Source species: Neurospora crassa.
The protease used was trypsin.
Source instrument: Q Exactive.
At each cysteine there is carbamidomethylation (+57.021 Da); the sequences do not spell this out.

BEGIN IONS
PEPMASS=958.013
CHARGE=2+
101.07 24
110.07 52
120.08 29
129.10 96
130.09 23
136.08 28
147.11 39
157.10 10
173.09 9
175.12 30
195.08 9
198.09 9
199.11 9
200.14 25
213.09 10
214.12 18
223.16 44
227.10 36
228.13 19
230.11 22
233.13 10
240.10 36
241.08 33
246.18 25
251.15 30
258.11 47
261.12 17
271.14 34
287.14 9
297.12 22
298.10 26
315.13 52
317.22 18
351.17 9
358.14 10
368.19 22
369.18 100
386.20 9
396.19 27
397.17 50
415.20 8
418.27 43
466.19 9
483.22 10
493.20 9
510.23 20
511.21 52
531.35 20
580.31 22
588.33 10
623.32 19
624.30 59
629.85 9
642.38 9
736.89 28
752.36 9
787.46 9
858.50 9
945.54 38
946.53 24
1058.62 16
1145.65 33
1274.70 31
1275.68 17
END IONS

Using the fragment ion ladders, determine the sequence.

With a charge of 2+, the precursor at m/z 958.013 amounts to 1914.011 Da as a neutral molecule.

Here is the y series, read from the C-terminus and starting from water plus a proton (19.018):
y1 147.11: +128.09 = K
y2 246.18: +99.07 = V
y3 317.22: +71.04 = A
y4 418.27: +101.05 = T
y5 531.35: +113.08 = L/I
y7 787.46: +256.11 = possibly Q + Q
y8 858.50: +71.04 = A
y9 945.54: +87.04 = S
y10 1058.62: +113.08 = L/I
y11 1145.65: +87.03 = S
y12 1274.70: +129.05 = E
Delta mass, final y ion to intact peptide (MH+): 640.32 = an unresolved gap

b series | from N-terminus | start H+ (1.007):
b2 258.11: +257.10 = a gap that fits A + W, or C(+57.02) + P, or E + Q (order open)
b3 315.13: +57.02 = G

Across the two ladders, b 315.13 to the complement of y 1274.70: 326.20 = an unresolved gap

Sequence with mass gaps: <257.10>G<326.20>ESLSA<256.11>LTAVK. Each L may be isoleucine.

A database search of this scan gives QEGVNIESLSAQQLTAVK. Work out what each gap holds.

257.10 Da is QE, whose residues add up to 257.101.
326.20 Da is VNI, whose residues add up to 326.195.
256.11 Da is QQ, whose residues add up to 256.117.
The whole peptide comes to 1914.006 Da, against 1914.011 measured.

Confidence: very strong, 99%
Peak identities:
101.07,a1
129.10,y1-H2O
130.09,y1-NH3
147.11,y1
157.10,int GV
173.09,int TA
200.14,int NI-CO
214.12,int VN
228.13,int NI
230.11,a2
240.10,b2-H2O
241.08,b2-NH3
246.18,y2
258.11,b2
271.14,int GVN
287.14,a3
297.12,b3-H2O
298.10,b3-NH3
315.13,b3
317.22,y3
396.19,b4-H2O
397.17,b4-NH3
415.20,int SAQQ
418.27,y4
510.23,b5-H2O
511.21,b5-NH3
531.35,y5
623.32,b6-H2O
624.30,b6-NH3
642.38,y6-NH3
752.36,b7-H2O
787.46,y7
858.50,y8
945.54,y9
1058.62,y10
1145.65,y11
1274.70,y12